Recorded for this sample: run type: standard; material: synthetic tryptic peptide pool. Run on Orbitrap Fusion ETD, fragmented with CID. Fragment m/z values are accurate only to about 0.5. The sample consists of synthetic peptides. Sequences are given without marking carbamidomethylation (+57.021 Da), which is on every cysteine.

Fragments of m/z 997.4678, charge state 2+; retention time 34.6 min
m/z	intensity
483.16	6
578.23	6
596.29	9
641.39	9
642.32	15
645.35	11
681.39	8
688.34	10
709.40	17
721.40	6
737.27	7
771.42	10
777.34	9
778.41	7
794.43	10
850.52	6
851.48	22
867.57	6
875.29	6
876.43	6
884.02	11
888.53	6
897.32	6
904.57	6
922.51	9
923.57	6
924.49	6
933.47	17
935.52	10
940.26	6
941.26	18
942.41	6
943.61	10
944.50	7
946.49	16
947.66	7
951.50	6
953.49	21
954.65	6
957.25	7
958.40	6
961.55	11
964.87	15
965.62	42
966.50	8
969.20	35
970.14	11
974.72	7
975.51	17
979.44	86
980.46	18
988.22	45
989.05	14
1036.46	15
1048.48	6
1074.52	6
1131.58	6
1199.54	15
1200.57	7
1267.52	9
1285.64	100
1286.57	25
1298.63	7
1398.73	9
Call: IM(+15.99)GYDLPGGGAGPATEACLK - very likely, 90%
Modifications: oxidation on M2; Error: -3.7 ppm; Cleavages seen: 8 of 19; Neutral mass: 1992.921 Da
Peak identities: 578.23 (b5-18) | 596.29 (b5) | 681.39 (a6) | 709.40 (b6) | 721.40 (y6) | 867.57 (y18(2+)) | 941.26 (y19(2+)) | 946.49 (y9) | 947.66 (y9 iso1) | 988.22 (precursor-18(2+)) | 1048.48 (b11) | 1074.52 (y11) | 1131.58 (y12) | 1285.64 (y14) | 1286.57 (y14 iso1) | 1398.73 (y15)